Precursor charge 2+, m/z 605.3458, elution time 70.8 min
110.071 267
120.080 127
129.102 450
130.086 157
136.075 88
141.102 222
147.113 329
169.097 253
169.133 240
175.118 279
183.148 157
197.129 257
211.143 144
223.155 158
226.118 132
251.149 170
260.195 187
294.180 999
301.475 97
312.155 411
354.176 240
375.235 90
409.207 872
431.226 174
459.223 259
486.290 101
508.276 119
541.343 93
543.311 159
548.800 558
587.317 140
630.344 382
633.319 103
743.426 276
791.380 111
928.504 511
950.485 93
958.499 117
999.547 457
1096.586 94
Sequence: LPAGQISGPEIK
Est. probability: 99%
Mods: none
Molecular formula: C54H92N14O17
Error: +0.5 ppm
Explained intensity: 44%
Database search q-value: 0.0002
Observed mass: 1208.677 Da
Annotation: y(1) 147.113, y(2) 260.195, y(4) 486.290, y(5) 543.311, y(6) 630.344, y(7) 743.426, y(9) 928.504, y(10) 999.547, y(11) 1096.586, y(11)^2 548.800, b(2) 211.143, b(10) 950.485, y(1)-H2O 129.102, y(1)-NH3 130.086, a(2) 183.148, int PAG 226.118, int PAGQ 354.176

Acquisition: The specimen is from Sus scrofa domesticus. The proteins underwent trypsin digestion. MS instrument: Q Exactive HF | fragmentation: HCD.